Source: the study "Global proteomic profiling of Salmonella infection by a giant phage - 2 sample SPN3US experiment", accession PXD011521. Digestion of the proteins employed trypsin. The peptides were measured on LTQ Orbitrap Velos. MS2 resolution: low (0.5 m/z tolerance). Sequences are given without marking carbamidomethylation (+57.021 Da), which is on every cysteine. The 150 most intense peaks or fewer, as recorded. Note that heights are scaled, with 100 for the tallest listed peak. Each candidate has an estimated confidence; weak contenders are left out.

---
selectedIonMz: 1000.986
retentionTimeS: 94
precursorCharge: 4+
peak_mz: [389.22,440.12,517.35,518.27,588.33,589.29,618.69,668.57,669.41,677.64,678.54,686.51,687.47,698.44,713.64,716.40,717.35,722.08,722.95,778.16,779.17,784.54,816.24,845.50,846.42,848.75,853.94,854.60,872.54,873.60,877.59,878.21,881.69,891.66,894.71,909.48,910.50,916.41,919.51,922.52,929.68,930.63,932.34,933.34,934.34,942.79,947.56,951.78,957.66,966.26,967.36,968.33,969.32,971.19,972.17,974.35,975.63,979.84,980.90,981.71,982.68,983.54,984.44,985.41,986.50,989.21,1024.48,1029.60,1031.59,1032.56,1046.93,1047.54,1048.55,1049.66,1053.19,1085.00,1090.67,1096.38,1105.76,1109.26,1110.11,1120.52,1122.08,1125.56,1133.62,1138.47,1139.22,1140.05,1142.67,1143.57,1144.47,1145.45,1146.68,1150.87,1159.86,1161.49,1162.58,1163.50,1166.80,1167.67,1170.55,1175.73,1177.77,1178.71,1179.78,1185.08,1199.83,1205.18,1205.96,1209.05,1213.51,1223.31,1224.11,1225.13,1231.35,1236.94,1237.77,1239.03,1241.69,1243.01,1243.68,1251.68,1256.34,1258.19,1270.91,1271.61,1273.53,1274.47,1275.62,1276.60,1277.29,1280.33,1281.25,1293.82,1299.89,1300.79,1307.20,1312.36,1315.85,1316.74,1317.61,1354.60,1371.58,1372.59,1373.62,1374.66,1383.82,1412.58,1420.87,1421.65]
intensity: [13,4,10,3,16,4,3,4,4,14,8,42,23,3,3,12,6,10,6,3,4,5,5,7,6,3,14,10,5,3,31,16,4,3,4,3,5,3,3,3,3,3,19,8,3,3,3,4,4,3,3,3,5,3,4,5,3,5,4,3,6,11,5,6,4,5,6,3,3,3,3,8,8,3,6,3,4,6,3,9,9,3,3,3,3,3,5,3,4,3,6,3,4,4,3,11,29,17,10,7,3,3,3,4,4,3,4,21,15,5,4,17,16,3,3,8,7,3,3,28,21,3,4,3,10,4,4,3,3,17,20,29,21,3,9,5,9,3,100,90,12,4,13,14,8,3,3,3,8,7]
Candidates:
1. FQAANLQVHNIYAEYVHFADLNAPLNDSEQAQLTR (confidence 0.50)
2. FQAANLQVHNLYAEYVHFADLNAPLNDSEQAQLTR (confidence 0.50)
These differ only by I and L, which have the same mass.
Neutral mass: 3999.915 Da
Peaks accounted for, assuming the first: 389.22 -> y3, 517.35 -> y4, 518.27 -> y4 iso1, 588.33 -> y5, 589.29 -> y5 iso1, 686.51 -> y12(2+), 716.40 -> y6, 717.35 -> y6 iso1, 722.08 -> y13(2+), 853.94 -> b22(3+), 872.54 -> b8, 873.60 -> b8 iso1, 877.59 -> b23(3+), 932.34 -> y8, 933.34 -> y8 iso1, 1047.54 -> y9, 1109.26 -> b19(2+), 1161.49 -> y10, 1166.80 -> b20(2+), 1205.18 -> b32(3+), 1223.31 -> b21(2+), 1276.60 -> b34(3+), 1280.33 -> b22(2+), 1315.85 -> b23(2+), 1371.58 -> y12, 1372.59 -> y12 iso1